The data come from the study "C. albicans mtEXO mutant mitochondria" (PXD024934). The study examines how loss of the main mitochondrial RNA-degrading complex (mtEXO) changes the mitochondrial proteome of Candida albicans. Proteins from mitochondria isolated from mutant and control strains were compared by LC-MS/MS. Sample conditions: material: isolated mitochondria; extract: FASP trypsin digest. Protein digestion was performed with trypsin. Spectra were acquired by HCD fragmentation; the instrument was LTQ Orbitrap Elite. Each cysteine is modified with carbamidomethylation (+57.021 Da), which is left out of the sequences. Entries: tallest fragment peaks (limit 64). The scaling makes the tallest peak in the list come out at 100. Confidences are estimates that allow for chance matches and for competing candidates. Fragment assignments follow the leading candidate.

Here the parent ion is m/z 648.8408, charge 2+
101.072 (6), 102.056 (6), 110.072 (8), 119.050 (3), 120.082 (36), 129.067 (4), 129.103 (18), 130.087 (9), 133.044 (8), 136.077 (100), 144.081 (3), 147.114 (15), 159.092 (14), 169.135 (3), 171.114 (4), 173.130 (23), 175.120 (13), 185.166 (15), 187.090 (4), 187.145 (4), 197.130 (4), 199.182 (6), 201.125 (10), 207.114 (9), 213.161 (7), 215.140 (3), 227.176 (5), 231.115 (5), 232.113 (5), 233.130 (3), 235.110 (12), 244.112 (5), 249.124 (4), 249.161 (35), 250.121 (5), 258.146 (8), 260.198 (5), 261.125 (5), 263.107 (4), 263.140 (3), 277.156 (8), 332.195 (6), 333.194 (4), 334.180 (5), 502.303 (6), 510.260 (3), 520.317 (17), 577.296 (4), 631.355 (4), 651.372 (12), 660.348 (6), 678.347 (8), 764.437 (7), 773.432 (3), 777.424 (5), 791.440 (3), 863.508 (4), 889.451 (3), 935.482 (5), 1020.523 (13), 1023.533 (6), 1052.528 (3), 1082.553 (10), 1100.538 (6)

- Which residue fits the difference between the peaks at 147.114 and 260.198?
  Here the gap is 113.084, a match for leucine or isoleucine (L/I) with its residue mass of 113.084.

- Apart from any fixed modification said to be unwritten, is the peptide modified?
  The answer is no.

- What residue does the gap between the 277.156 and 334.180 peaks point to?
  A residue mass of 57.021, that of glycine (G), matches the observed gap of 57.024.

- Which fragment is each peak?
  {"Imm-Q": 101.072, "Imm-E": 102.056, "y1-H2O": 129.103, "y1-NH3": 130.087, "Imm-Y": 136.077, "y1": 147.114, "Imm-W": 159.092, "a2": 249.161, "y2": 260.198, "b2": 277.156, "b3": 334.180, "y4-H2O": 502.303, "y4": 520.317, "y5-NH3": 631.355, "y6": 777.424, "y8": 1020.523}

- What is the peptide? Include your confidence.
  1. LYGWEQPYLK	almost certain

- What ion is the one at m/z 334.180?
  The signal at m/z 334.180 is annotated b3: the first 3 residues (LYG), charge 1+.

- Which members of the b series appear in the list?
  b2 and b3.

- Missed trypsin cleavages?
  No missed sites.

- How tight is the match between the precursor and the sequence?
  The calculated m/z equals 648.8348; accordingly, the error equals +9.3 ppm.